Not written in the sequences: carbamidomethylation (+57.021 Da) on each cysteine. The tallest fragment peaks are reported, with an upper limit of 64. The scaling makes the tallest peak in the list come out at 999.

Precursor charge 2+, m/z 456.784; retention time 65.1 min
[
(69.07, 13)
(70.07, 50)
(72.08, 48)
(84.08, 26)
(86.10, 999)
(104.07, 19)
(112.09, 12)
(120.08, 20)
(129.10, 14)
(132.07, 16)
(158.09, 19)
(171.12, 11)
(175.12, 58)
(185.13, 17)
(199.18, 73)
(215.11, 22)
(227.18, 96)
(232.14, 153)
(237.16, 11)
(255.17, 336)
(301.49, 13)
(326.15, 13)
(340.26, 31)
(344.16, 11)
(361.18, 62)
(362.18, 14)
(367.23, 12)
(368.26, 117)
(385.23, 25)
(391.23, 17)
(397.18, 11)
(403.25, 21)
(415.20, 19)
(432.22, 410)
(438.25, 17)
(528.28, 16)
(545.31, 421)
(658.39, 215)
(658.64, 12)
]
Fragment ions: 86.10: imm L/I; 112.09: imm R-17; 158.09: y1-17; 175.12: y1; 185.13: internal LA; 215.11: y2-17; 227.18: a2; 232.14: y2; 237.16: b2-18; 255.17: b2; 340.26: a3; 344.16: y3-17; 361.18: y3; 368.26: b3; 432.22: y4; 528.28: y5-17; 545.31: y5; 658.39: y6
Sequences that fit:
1. (fo)-IILLAEGR	0.90
Elemental formula: C41H73N11O12 | Calculated mass: 911.5440 Da | Share of listed intensity explained: 87% | Bonds covered: 6 of 7 | Protein: Adenosylhomocysteinase (AHCY, P23526) | Organism: Homo sapiens | Measured neutral mass: 911.553 Da | Order taken from the database: I1-I2

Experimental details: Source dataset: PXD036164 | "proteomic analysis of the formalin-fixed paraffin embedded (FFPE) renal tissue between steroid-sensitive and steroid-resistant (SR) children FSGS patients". In terms of species, the sample is from Homo sapiens. Sample conditions: material: kidney biopsy, formalin-fixed paraffin-embedded; clinical group: focal segmental glomerulosclerosis (children). Proteolysis: trypsin. Fragmentation by HCD; spectra measured on Q Exactive HF.